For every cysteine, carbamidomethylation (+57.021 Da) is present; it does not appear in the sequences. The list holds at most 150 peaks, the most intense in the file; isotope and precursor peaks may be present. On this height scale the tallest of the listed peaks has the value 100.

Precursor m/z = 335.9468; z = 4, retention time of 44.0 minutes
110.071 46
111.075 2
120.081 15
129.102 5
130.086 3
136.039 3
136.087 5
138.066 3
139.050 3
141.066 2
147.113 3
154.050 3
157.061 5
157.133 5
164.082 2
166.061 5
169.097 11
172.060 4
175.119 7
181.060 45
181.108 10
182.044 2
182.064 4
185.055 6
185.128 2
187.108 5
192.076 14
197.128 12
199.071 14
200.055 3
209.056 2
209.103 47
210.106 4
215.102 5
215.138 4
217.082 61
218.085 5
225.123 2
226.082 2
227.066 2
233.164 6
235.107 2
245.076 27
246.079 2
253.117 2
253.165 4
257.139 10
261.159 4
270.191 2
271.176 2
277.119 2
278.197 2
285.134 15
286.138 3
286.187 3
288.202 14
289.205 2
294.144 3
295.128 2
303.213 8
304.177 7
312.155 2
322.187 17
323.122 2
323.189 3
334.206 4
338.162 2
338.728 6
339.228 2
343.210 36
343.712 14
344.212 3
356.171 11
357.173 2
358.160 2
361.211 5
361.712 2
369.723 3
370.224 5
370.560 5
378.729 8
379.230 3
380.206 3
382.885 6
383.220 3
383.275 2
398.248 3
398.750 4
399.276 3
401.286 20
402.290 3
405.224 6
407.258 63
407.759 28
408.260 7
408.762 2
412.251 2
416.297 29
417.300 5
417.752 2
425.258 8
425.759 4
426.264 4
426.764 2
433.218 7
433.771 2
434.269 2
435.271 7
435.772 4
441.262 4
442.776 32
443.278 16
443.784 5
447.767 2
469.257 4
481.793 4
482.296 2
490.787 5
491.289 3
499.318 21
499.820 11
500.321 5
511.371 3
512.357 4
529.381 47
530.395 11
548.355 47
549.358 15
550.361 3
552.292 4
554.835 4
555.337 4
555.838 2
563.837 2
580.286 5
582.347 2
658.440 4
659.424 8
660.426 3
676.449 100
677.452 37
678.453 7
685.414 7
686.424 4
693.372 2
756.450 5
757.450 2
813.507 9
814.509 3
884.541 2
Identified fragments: y(1) +K (147.113), y(2) +R (303.213), y(3) +L (416.297), y(4) +L (529.381), y(5) +F (676.449), y(5)(2+) (338.728), y(6) +H (813.507), y(6)(2+) (407.258), y(7) +A (884.541), y(7)(2+) (442.776), y(8)(2+) +L (499.318), y(9)(2+) +E (563.837), b(2) +VD (215.102), y(1)-H2O (129.102), y(1)-NH3 (130.086), y(2)-NH3 (286.187), y(4)-H2O (511.371), y(4)-NH3 (512.357), y(5)-NH3 (659.424), y(9)-H2O(2+) (554.835), a(2) (187.108), int. LAH (322.187), int. AHF (356.171), int. DEL (358.160), int. LLR (383.275), int. LAHF (469.257), immonium H (110.071), immonium F (120.081), immonium H M+1 (111.075), int. LAH M+1 (323.189), y(5)(2+) M+1 (339.228), int. AHF M+1 (357.173), y(6)(2+) M+1 (407.759), y(6)(2+) M+2 (408.260), y(6)(2+) M+3 (408.762), y(3) M+1 (417.300), y(7)(2+) M+1 (443.278), y(8)(2+) M+1 (499.820), y(8)(2+) M+2 (500.321), y(9)-H2O(2+) M+1 (555.337), y(9)-H2O(2+) M+2 (555.838), y(5)-NH3 M+1 (660.426), y(5) M+1 (677.452), y(5) M+2 (678.453), y(6) M+1 (814.509)
Potential peptides:
  VDELAHFLLRK [confident, 99%]
Mods: none
Explained intensity: 45%
Bonds covered: 9 of 10
Protein match: Melanoma-associated antigen 4 (MAGEA4, P43358)
Position in protein: 114-124
Order not fixed by the main ion series: V1-D2

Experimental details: The sample was prepared from Homo sapiens. The enzyme used for digestion was trypsin. The fragmentation method was HCD.